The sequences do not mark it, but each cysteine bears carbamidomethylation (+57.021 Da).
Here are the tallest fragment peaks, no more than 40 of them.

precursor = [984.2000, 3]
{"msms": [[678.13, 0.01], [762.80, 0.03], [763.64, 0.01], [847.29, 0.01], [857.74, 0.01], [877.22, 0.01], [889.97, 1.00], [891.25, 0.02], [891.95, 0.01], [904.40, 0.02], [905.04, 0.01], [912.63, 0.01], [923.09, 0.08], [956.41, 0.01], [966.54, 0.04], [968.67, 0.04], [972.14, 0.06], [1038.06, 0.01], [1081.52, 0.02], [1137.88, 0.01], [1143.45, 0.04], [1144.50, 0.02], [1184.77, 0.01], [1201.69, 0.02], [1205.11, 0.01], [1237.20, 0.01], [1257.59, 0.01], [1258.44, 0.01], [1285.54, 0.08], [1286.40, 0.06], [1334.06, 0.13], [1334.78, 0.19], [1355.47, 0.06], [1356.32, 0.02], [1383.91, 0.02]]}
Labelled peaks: {"1143.45": "y9", "1355.47": "y11", "1285.54": "y24^2", "1334.06": "y25^2", "889.97": "y25^3", "923.09": "y26^3", "968.67": "b20^2", "1356.32": "y11 13C"}
Sequences that fit:
  SPVPPAGALSPLGLPIKPDQPVCTYYGR (99%)
Calculated monoisotopic mass: 2949.5422 Da | Error: +12.2 ppm | Intensity explained: 68% | Cleavages seen: 6 of 27 | Observed mass: 2949.578 Da

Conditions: The analysed material came from Oryza sativa. Recorded for this sample: material: undifferentiated cultured cells; extract: tryptic digest; fraction: IEF fraction 5. Digestion: trypsin. The spectra were recorded on LTQ Orbitrap. Fragment tolerance: 0.5 m/z.